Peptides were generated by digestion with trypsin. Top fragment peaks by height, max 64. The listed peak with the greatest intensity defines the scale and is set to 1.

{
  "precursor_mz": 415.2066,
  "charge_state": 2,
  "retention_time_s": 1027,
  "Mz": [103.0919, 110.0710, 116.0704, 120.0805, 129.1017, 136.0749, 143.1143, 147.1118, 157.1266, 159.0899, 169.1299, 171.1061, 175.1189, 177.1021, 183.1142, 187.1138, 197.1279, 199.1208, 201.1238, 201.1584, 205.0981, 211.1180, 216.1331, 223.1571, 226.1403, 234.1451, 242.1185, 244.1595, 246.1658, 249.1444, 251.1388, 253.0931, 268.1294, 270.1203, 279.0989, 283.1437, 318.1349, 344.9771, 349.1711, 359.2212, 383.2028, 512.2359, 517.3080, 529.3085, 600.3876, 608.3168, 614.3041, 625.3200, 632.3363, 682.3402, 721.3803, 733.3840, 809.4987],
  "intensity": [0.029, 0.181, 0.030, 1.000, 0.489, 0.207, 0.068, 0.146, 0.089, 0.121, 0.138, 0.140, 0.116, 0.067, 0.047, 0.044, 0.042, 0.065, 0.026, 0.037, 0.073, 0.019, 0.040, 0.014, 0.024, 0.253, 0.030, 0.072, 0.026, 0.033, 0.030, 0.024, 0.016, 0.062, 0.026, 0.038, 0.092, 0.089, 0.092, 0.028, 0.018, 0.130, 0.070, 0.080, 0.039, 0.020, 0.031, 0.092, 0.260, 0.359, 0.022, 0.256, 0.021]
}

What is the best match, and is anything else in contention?
FGLYDSK
Match confidence: 99%

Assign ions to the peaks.
120.0805 F immonium, 129.1017 y(1)-H2O, 682.3402 y(6), 234.1451 y(2), 136.0749 Y immonium, 147.1118 y(1), 512.2359 y(4), 625.3200 y(5), 349.1711 y(3), 205.0981 b(2), 177.1021 a(2), 216.1331 y(2)-H2O, 279.0989 internal YD

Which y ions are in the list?
y1, y2, y3, y4, y5 and y6.

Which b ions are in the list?
b2.

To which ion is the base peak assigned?
Identity of m/z 120.0805: F immonium - the immonium ion of phenylalanine.

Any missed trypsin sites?
None.